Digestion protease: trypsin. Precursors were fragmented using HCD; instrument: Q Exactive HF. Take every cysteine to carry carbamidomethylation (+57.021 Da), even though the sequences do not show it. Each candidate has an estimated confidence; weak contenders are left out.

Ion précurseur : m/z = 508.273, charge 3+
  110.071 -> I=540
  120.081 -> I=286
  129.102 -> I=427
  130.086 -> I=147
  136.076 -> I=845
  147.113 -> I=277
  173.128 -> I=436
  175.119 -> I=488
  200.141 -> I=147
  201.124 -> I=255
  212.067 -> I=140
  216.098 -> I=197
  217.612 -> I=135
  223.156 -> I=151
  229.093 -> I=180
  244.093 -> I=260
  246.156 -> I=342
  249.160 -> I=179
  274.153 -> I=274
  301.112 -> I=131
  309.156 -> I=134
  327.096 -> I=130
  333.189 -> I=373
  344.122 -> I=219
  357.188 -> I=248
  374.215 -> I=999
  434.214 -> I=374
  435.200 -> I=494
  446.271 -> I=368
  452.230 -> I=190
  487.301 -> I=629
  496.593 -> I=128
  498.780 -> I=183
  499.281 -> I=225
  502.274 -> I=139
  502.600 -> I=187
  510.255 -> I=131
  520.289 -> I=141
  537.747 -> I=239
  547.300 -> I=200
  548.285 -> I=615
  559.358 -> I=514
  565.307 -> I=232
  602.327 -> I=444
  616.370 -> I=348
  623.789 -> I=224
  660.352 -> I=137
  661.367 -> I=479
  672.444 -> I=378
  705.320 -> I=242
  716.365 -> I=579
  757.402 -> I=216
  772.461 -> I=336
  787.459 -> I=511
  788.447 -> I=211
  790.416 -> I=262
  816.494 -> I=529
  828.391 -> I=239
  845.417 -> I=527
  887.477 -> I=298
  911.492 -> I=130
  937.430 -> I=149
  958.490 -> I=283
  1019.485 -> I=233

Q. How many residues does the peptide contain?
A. The peptide has 13 residues.

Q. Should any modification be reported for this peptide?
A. Nope.

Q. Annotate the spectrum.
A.
mz,ion
175.119,y1
246.156,y2
374.215,y3
487.301,y4
602.327,y5
716.365,y6
845.417,y7
958.490,y8
216.098,b2
452.230,b4
565.307,b5
357.188,y3-NH3
828.391,y7-NH3
434.214,b4-H2O
435.200,b4-NH3
217.612,b4-H2O++
547.300,b5-H2O
548.285,b5-NH3
274.153,b5-H2O++
661.367,b6-NH3
790.416,b7-NH3
1019.485,b9-NH3
502.274,precursor-H2O+++
502.600,precursor-NH3+++
244.093,int. EN
110.071,immonium H

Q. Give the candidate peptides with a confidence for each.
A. QSVHLLENDLQAR
Estimated confidence: 99%
Further peaks fit a co-eluting peptide: NNDLLIGTR, 2+, precursor 508.28. Ions: b2 229.093, y3 333.189, b3 344.122, y4 446.271, y5 559.358, y6 672.444